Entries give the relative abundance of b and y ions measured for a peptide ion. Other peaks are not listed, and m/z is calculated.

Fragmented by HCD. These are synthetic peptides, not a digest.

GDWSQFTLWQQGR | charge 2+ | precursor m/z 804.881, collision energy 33
173.056   50 b2,
175.119   120 y1,
232.140   340 y2,
359.135   200 b3,
360.199   380 y3,
446.167   140 b4,
488.258   619 y4,
574.226   60 b5,
674.337   999 y5,
721.294   50 b6,
787.421   509 y6,
822.342   30 b7,
888.469   939 y7,
935.426   20 b8,
1035.537   899 y8,
1163.596   300 y9,
1250.628   330 y10

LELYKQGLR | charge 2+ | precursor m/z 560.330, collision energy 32
175.119   130 y1,
243.134   999 b2,
288.203   20 y2,
301.193   100 y5++,
345.224   180 y3,
356.218   250 b3,
382.724   180 y6++,
439.266   629 y7++,
473.283   450 y4,
503.788   410 y8++,
519.281   20 b4,
601.378   689 y5,
764.441   839 y6,
775.435   30 b6,
877.525   739 y7,
1006.568   150 y8

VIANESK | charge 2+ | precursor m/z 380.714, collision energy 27
147.113   230 y1,
213.160   170 b2,
234.145   170 y2,
331.179   20 y6++,
363.187   60 y3,
477.230   80 y4,
548.267   999 y5,
661.352   260 y6

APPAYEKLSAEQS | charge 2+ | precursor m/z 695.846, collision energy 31
169.097   689 b2,
234.108   120 y2,
266.150   160 b3,
337.187   110 b4,
500.250   60 b5,
611.801   120 y11++,
629.293   40 b6,
660.328   879 y12++,
762.399   100 y7,
891.442   100 y8,
957.504   30 b9,
1054.505   150 y9,
1125.542   140 y10,
1157.584   70 b11,
1222.595   999 y11

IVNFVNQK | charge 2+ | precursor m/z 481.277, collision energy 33
147.113   40 y1,
213.160   370 b2,
275.171   130 y2,
327.203   100 b3,
389.214   539 y3,
424.735   210 y7++,
488.283   350 y4,
635.351   340 y5,
749.394   999 y6,
848.462   330 y7

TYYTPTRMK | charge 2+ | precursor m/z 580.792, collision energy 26
147.113   60 y1,
265.118   649 b2,
316.681   90 y5++,
367.205   20 y6++,
428.182   210 b3,
448.737   270 y7++,
529.229   130 b4,
530.268   100 y8++,
632.355   849 y5,
733.403   529 y6,
883.431   20 b7,
896.466   999 y7,
1014.471   40 b8,
1059.529   10 y8

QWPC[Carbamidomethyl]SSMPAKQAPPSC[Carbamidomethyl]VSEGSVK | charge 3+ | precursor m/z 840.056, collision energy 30
147.113   60 y1,
246.181   30 y2,
315.145   300 b2,
390.235   70 y4,
412.198   20 b3,
519.277   20 y5,
525.250   60 y10++,
573.777   929 y11++,
587.263   20 b10++,
606.309   70 y6,
609.295   30 y12++,
735.337   220 b13++,
737.372   20 y14++,
821.417   220 y16++,
865.408   40 y8,
886.937   20 y17++,
930.453   40 y18++,
973.969   110 y19++,
1000.445   50 b18++,
1049.493   240 y10,
1053.984   100 y20++,
1102.511   999 y21++,
1146.546   849 y11,
1217.583   180 y12,
1345.642   40 y13,
1372.614   30 b12,
1641.827   60 y16

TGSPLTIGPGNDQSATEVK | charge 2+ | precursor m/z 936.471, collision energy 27
147.113   30 y1,
246.181   60 y2,
343.161   20 b4,
375.224   20 y3,
456.245   90 b5,
476.271   40 y4,
557.293   120 b6,
601.786   20 y12++,
634.341   130 y6,
658.328   20 y13++,
670.377   80 b7,
727.398   30 b8,
762.399   50 y7,
813.920   270 y16++,
857.436   20 y17++,
877.426   40 y8,
991.469   30 y9,
1048.491   20 y10,
1145.543   420 y11,
1202.565   999 y12,
1315.649   200 y13,
1416.697   130 y14,
1529.781   20 y15

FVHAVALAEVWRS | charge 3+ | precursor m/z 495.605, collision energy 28
106.050   120 y1,
224.619   24 y3++,
247.144   505 b2,
262.151   169 y2,
274.153   156 y4++,
374.193   24 y6++,
384.203   96 b3,
405.237   48 b8++,
448.230   999 y3,
455.240   156 b4,
469.758   36 b9++,
547.299   927 y4,
554.309   241 b5,
625.346   759 b6,
676.341   806 y5,
738.430   650 b7,
747.378   481 y6,
809.467   265 b8,
860.462   24 y7,
938.509   193 b9

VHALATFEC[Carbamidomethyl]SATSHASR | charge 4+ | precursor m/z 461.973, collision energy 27
175.119   80 y1,
235.627   70 y4++,
237.135   120 b2,
262.151   70 y2,
279.143   70 y5++,
308.172   110 b3,
329.667   200 y6++,
333.188   170 y3,
365.186   150 y7++,
408.702   470 y8++,
421.256   100 b4,
435.229   60 b8++,
470.247   160 y4,
488.717   999 y9++,
492.293   210 b5,
553.238   280 y10++,
557.279   240 y5,
593.341   440 b6,
626.772   140 y11++,
658.327   290 y6,
729.364   140 y7,
740.409   190 b7,
816.396   170 y8,
869.452   100 b8

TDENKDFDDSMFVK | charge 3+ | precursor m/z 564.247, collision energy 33
147.113   799 y1,
197.128   40 y3++,
217.082   999 b2,
246.181   509 y2,
346.124   50 b3,
352.148   40 b6++,
363.678   20 y6++,
393.250   420 y3,
460.167   20 b4,
524.290   240 y4,
540.709   20 b9++,
584.225   90 b10++,
588.262   50 b5,
611.322   569 y5,
616.287   320 y10++,
673.308   240 y11++,
703.289   220 b6,
726.349   559 y6,
737.830   220 y12++,
795.343   529 y13++,
841.376   480 y7,
850.358   20 b7,
965.385   20 b8,
988.444   390 y8,
1103.471   579 y9,
1167.444   20 b10,
1231.566   70 y10